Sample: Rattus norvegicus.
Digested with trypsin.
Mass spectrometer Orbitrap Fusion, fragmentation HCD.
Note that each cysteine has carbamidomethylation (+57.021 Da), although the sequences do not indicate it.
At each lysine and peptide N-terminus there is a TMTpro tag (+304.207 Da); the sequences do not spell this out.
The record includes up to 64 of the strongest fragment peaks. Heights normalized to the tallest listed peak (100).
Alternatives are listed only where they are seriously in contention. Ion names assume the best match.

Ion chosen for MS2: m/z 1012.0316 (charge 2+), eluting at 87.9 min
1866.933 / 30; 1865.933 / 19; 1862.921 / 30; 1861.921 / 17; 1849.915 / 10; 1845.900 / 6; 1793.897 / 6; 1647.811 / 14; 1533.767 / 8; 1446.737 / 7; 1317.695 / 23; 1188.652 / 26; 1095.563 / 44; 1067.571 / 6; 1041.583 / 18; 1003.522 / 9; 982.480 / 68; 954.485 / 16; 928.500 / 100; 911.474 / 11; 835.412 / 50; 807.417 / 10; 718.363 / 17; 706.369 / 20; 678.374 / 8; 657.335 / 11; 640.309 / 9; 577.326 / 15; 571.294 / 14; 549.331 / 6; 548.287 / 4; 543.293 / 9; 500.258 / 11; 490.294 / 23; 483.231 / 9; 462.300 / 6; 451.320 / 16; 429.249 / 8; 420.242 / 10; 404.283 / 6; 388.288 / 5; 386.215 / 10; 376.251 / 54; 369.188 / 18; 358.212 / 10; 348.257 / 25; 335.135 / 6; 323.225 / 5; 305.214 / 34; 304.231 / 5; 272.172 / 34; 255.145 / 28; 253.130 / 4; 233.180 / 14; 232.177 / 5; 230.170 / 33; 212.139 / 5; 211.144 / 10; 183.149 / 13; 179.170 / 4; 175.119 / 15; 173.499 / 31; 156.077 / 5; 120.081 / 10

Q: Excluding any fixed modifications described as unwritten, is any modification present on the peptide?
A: No modifications to list.

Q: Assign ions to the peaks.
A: y1+ +R (175.119), y2+ +P (272.172), y3+ +N (386.215), y4+ +N (500.258), y5+ +A (571.294), y6+ +F (718.363), y8+ +PI (928.500), y9+ +I (1041.583), y10+ +F (1188.652), y11+ +E (1317.695), y12+ +E (1446.737), y13+ +S (1533.767), y14+ +N (1647.811), b1+ +A (376.251), b2+ +N (490.294), b3+ +S (577.326), b4+ +E (706.369), b5+ +E (835.412), b6+ +F (982.480), b7+ +I (1095.563), y2-NH3+ (255.145), y3-NH3+ (369.188), y4-NH3+ (483.231), y8-NH3+ (911.474), a1+ (348.257), a2+ (462.300), a3+ (549.331), a4+ (678.374), a5+ (807.417), a6+ (954.485), a7+ (1067.571), p-NH3++ (1003.522), int(IP-CO) (183.149), int(IP) (211.144), int(FIP) (358.212), int(PIFA) (429.249), int(PIFAN) (543.293), int(PIFANN) (657.335), immonium F (120.081), tag ion (305.214)

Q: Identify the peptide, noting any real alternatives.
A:
- ANSEEFIPIFANNPR (0.99)